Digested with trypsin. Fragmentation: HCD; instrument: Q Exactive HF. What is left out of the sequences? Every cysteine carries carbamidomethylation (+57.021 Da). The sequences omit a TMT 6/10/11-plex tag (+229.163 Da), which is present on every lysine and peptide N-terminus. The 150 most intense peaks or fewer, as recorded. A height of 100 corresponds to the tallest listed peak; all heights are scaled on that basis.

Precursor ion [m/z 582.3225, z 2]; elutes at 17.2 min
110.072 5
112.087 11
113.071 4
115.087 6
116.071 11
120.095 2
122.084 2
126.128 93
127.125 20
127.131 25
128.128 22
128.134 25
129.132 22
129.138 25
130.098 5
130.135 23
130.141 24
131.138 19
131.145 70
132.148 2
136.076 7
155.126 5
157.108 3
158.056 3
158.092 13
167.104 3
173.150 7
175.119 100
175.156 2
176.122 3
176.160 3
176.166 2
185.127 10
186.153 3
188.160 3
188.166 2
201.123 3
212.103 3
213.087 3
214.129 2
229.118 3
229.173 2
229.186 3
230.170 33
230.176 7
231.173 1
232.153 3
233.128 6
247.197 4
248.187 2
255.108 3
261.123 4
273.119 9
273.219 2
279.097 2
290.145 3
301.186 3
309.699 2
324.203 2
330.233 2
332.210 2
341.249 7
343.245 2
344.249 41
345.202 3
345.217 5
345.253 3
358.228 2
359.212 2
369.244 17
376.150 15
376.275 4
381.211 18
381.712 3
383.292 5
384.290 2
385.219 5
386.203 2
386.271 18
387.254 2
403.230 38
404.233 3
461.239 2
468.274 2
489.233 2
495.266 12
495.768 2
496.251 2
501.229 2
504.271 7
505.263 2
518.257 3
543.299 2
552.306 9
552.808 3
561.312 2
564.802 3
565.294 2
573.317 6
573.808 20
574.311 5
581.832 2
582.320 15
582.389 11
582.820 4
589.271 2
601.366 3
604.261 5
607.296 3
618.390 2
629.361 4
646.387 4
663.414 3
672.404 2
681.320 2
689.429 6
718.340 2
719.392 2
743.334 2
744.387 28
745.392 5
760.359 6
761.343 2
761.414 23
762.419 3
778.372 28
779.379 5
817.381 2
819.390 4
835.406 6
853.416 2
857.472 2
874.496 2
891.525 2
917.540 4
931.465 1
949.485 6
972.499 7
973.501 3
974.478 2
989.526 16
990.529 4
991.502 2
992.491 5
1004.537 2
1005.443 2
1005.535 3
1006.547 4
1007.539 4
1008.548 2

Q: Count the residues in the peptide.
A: Residues: 7.

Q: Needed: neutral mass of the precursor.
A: 1162.630 Da. Working: subtract the proton mass 1.00728 from the m/z, then multiply by 2.

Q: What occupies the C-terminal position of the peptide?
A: Arginine, written R.

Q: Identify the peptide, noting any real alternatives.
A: RPYDLDR
ID confidence: 99%

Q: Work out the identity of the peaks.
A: 112.087 R-NH3 immonium; 126.128 reporter ion; 127.125 reporter ion; 127.131 reporter ion; 128.128 reporter ion; 128.134 reporter ion; 129.132 reporter ion; 129.138 reporter ion; 130.135 reporter ion; 130.141 reporter ion; 131.138 reporter ion; 131.145 reporter ion; 132.148 reporter ion 13C; 136.076 Y immonium; 157.108 y1-H2O; 158.092 y1-NH3; 175.119 y1; 176.122 y1 13C; 201.123 internal DL-CO; 229.118 internal DL; 230.170 tag ion; 231.173 tag ion 13C; 233.128 internal PY-CO; 261.123 internal PY; 273.119 y2-NH3; 279.097 internal YD; 290.145 y2; 376.150 internal PYD; 381.211 b4++; 381.712 b4++ 13C; 385.219 y3-H2O; 386.203 y3-NH3; 386.271 b1; 403.230 y3; 404.233 y3 13C; 489.233 internal PYDL; 495.266 b6++; 495.768 b6++ 13C; 501.229 y4-NH3; 518.257 y4; 573.317 parent-H2O++; 573.808 parent-NH3++; 574.311 parent-NH3++ 13C; 582.320 parent++; 582.820 parent++ 13C; 604.261 internal PYDLD; 618.390 a3; 629.361 b3-NH3; 646.387 b3; 681.320 y5; 744.387 b4-NH3; 745.392 b4-NH3 13C; 760.359 y6-H2O; 761.343 y6-NH3; 761.414 b4; 762.419 b4 13C; 778.372 y6; 779.379 y6 13C; 857.472 b5-NH3; 874.496 b5; 972.499 b6-NH3; 973.501 b6-NH3 13C; 989.526 b6; 990.529 b6 13C

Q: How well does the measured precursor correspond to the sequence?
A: +0.6 ppm, based on a calculated m/z of 582.3222.

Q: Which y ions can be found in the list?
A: y1, y2, y3, y4, y5 and y6.

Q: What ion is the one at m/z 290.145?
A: The ion y2 accounts for m/z 290.145: the last 2 residues (DR), charge 1+.

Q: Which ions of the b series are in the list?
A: b1, b3, b4, b5 and b6.